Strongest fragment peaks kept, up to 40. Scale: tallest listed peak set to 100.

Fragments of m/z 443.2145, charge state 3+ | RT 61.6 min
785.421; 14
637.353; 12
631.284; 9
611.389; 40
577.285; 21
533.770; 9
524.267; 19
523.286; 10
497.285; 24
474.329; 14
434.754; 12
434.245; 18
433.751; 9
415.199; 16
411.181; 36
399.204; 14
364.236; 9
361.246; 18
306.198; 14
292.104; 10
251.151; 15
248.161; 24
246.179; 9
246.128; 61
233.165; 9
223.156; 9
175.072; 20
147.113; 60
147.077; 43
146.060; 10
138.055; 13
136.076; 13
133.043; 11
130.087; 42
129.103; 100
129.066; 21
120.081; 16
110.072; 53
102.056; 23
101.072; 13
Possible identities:
* SSSSGHYVSW(kyn)VK (85%)
* something else (15%)
Error: +0.9 ppm; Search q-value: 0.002
Peak identities: [(110.072, "imm H"), (129.103, "y1-H2O"), (130.087, "y1-NH3"), (136.076, "imm Y"), (147.077, "a2"), (147.113, "y1"), (175.072, "b2"), (246.179, "y2"), (523.286, "y4"), (533.770, "y9^2"), (577.285, "y10^2"), (785.421, "y6")]

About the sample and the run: The sample: organism: Gallus gallus; fraction: high-pH fraction 7. Proteins were subjected to digestion with trypsin. Spectra were acquired by HCD fragmentation; the instrument was Q Exactive.